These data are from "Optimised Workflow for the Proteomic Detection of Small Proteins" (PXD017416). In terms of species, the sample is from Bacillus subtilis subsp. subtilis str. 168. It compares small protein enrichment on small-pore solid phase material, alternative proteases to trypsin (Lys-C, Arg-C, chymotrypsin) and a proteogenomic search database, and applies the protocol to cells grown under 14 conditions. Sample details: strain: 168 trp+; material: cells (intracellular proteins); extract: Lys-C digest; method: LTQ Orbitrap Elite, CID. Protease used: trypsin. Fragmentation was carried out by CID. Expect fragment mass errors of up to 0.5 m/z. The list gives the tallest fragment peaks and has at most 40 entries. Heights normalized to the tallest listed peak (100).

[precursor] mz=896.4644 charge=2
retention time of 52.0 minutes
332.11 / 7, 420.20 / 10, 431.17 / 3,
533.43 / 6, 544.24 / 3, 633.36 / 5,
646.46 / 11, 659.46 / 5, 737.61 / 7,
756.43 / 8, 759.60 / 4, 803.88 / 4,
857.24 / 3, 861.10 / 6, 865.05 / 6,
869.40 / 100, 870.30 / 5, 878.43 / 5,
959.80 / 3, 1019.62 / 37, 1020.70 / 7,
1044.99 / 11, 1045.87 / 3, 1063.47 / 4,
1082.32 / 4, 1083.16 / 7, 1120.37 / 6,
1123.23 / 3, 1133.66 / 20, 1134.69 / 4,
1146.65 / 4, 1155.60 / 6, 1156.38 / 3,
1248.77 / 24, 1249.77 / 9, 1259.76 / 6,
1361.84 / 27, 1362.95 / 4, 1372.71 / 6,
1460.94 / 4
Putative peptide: MEAVLDNPYILITD(cam)K [0.70]
Interpreted peaks: y3 = 420.20, y4 = 533.43, y5 = 646.46, y6 = 759.60, y8 = 1019.62, y9 = 1133.66, y10 = 1248.77, y11 = 1361.84, y12 = 1460.94, b3 = 332.11, b4 = 431.17, b5 = 544.24, b6 = 659.46, b10 = 1146.65, b11 = 1259.76, b12 = 1372.71, b7-NH3 = 756.43, y8 M+1 = 1020.70, y9 M+1 = 1134.69, y10 M+1 = 1249.77, y11 M+1 = 1362.95